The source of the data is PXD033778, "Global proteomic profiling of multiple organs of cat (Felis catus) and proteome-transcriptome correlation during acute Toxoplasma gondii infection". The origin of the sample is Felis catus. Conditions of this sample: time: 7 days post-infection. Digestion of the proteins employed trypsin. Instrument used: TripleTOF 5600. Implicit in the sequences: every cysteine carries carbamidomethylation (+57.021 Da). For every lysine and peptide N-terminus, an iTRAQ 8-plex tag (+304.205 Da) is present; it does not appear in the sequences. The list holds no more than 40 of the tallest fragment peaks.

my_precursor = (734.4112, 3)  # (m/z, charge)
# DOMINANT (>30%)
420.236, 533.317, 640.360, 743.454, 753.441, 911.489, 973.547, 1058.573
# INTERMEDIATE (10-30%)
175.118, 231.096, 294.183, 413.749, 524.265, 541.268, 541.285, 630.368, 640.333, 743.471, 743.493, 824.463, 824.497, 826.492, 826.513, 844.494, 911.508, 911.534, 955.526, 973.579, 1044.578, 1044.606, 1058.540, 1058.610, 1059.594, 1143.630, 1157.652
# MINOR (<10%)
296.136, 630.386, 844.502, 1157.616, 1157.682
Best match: DLPITEAVFSALVTGHAR - very strong
Mods: only the fixed ones
Formula: C92[13C]7H161N26[15N]O29
Precursor mass error: -1.9 ppm
Explained intensity: 64%
Protein match: PROP1-like PPR domain-containing protein (LRPPRC, A0ABI7XU63)
Position in protein: 227-244
Protein's organism: Felis catus
Order not shown by the fragments: T14-A17
Fragment ions: y1 175.12, internal TE 231.10, internal TGH 296.14, b1 420.24, y5-NH3 524.27, b2 533.32, y5 541.29, b3 630.37, y6 640.36, b4 743.45, y7 753.44, y8 824.46, b5-H2O 826.49, b5 844.50, y9 911.51, b6-H2O 955.53, b6 973.55, b7 1044.58, y10 1058.57, b8 1143.63, y11 1157.65